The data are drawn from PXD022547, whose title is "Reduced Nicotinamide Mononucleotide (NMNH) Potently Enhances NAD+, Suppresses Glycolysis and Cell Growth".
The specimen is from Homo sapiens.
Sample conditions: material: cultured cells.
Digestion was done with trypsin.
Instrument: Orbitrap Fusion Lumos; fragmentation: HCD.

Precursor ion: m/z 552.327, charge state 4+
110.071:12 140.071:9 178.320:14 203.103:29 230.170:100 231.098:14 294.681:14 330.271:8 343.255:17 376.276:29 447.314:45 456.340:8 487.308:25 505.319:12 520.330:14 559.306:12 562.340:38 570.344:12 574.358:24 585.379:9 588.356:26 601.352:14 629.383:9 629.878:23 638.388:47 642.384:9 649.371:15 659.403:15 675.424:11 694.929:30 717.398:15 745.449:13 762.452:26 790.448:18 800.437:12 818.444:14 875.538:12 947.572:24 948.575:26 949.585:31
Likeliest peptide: TEK[TMT6plex]ETIQK[TMT6plex]DLDAK[TMT6plex] - 99%
Theoretical neutral mass: 2205.2825 Da | Protein: Nucleoprotein TPR (TPR, P12270) | Residues: 1408-1420 | Species: Homo sapiens | Observed mass: 2205.279 Da | Order not fixed by the main ion series: T1-E2
Peak annotations:
110.071 12 ?
140.071 9 ?
178.320 14 ?
203.103 29 a2+
230.170 100 tag ion
231.098 14 b2+
294.681 14 b3++
330.271 8 ?
343.255 17 ?
376.276 29 y1+
447.314 45 y2+
456.340 8 ?
487.308 25 internal EK[TMT6plex]
505.319 12 ?
520.330 14 ?
559.306 12 ?
562.340 38 y3+
570.344 12 b3-H2O+
574.358 24 y6++
585.379 9 ?
588.356 26 b3+
601.352 14 internal QK[TMT6plex]D
629.383 9 y7-H2O++
629.878 23 y7-NH3++
638.388 47 y7++
642.384 9 ?
649.371 15 ?
659.403 15 y11+++
675.424 11 y4+
694.929 30 y8++
717.398 15 b4+
745.449 13 y9++
762.452 26 ?
790.448 18 y5+
800.437 12 b5-H2O+
818.444 14 b5+
875.538 12 ?
947.572 24 ?
948.575 26 ?
949.585 31 ?